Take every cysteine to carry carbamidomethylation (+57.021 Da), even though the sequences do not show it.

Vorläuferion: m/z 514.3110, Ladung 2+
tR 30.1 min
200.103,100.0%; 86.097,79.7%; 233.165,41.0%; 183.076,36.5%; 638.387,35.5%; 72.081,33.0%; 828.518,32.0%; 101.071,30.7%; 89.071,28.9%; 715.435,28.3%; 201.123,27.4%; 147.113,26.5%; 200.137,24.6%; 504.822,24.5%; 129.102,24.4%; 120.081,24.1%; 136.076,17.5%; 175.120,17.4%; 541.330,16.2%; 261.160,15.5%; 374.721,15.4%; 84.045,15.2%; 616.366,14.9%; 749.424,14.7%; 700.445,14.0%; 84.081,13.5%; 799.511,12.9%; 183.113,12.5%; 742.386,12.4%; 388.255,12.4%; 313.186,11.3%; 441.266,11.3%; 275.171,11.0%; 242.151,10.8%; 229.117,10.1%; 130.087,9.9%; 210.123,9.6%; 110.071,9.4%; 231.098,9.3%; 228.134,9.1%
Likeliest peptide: AQIVEVLQK
Chance of being right: 0.99
Other candidates: -
Mods: none; Molecular formula: C46H82N12O14; Theoretical neutral mass: 1026.6073 Da; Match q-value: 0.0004; Organism: Psylliodes chrysocephalus; Order not shown by the fragments: A1-Q2, E5-V6
Ions assigned: 72.081 Imm-V, 84.045 Imm-E-H2O, 84.081 Imm-K-NH3, 86.097 Imm-L/I, 101.071 Imm-Q, 129.102 y1-H2O+, 130.087 y1-NH3+, 147.113 y1+, 183.076 b2-NH3+, 200.103 b2+, 201.123 VE-CO internal, 229.117 VE internal, 242.151 QI internal, 275.171 y2+, 313.186 b3+, 388.255 y3+, 616.366 y5+, 715.435 y6+, 828.518 y7+

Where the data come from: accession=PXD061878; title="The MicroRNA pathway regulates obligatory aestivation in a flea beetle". The sample was taken from Psylliodes chrysocephalus. Recorded for this sample: material: whole body, adult females (pool of 4). The protease used was trypsin. Spectra were recorded on Q Exactive using HCD fragmentation.